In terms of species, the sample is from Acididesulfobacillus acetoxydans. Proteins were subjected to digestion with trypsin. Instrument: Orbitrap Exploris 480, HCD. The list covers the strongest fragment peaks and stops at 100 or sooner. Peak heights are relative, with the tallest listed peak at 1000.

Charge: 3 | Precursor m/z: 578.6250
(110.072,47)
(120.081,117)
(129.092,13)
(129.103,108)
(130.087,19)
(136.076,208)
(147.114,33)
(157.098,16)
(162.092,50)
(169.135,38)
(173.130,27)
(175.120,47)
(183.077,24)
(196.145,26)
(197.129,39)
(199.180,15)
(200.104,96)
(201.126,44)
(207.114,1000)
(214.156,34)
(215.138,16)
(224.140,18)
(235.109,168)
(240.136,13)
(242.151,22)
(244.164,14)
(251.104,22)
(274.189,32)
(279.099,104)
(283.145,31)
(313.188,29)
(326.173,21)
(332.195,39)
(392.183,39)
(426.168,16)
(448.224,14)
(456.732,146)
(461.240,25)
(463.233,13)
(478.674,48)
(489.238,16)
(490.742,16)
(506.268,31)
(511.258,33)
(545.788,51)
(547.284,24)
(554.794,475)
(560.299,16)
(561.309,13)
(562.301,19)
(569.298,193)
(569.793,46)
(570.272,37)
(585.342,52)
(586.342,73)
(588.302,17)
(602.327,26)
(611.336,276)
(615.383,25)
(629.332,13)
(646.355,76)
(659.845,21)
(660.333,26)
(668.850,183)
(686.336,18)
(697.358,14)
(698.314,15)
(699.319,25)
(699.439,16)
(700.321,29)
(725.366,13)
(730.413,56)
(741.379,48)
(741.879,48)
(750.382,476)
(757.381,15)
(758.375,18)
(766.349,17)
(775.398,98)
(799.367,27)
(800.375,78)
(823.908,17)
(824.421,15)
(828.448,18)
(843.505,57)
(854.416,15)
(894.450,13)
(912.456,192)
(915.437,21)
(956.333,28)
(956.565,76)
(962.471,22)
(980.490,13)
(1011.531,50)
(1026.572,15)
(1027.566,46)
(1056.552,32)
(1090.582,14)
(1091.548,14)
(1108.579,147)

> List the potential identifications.
SFYDLPVHEGKEGQK
Confidence: high

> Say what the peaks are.
207.114	a2
750.382	y13^2+
554.794	y10^2+
611.336	y11^2+
136.076	Imm-Y
912.456	y8
668.850	y12^2+
235.109	b2
1108.579	y10
456.732	y8^2+
120.081	Imm-F
129.103	y1-H2O
279.099	internal YD
775.398	y7
646.355	y6
545.788	y10-H2O^2+
1011.531	y9
741.879	y13-H2O^2+ 13C
741.379	y13-H2O^2+
110.072	Imm-H
392.183	internal YDL
197.129	internal PV
332.195	y3
169.135	internal PV-CO
147.114	y1
506.268	y9^2+
660.333	y12-NH3^2+
602.327	y11-H2O^2+
461.240	y4
251.104	internal YD-CO
326.173	internal DLP
659.845	y12-H2O^2+
130.087	y1-NH3
758.375	y7-NH3
426.168	internal FYD
489.238	internal YDLP
757.381	y7-H2O
448.224	y8-NH3^2+
1091.548	y10-NH3
463.233	internal PVHE
894.450	y8-H2O
629.332	y6-NH3

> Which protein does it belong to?
Exo-alpha-sialidase (DEACI_2063, A0A8S0Y4R9), residues 447 to 461.